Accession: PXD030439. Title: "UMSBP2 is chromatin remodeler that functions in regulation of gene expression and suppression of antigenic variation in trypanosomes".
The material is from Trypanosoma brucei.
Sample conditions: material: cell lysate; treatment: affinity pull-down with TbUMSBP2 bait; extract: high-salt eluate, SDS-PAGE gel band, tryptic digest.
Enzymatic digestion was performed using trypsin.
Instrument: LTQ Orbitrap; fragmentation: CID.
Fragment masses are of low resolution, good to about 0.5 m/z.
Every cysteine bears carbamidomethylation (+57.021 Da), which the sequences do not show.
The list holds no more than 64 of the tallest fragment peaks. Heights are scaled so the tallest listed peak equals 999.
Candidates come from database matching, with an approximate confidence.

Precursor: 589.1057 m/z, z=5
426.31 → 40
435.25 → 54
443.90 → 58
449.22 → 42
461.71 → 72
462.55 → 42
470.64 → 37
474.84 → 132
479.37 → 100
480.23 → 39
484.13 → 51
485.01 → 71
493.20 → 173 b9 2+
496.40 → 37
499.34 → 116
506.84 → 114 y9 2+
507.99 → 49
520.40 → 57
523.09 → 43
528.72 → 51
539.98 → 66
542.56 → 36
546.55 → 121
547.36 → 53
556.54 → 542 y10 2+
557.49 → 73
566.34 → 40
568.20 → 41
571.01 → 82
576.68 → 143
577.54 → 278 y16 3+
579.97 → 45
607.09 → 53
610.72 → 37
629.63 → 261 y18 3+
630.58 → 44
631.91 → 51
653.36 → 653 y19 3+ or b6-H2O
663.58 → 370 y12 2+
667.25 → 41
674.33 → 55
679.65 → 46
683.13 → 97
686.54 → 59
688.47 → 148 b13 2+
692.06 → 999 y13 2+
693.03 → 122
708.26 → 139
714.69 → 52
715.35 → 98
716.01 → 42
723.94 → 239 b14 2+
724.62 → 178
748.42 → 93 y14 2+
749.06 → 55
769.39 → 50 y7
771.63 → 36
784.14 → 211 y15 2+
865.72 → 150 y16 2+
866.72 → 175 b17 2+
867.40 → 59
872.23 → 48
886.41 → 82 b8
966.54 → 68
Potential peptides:
1. IGSHFETNVAGVYAIGDVVDKGPM(ox)LAHK: 0.98
Modified residues: oxidation on M24 | Molecular formula: C131H205N35O40S | Theoretical neutral mass: 2940.4804 Da | Mass error: +4.0 ppm | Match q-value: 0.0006 | Organism: Trypanosoma brucei | Observed mass: 2940.492 Da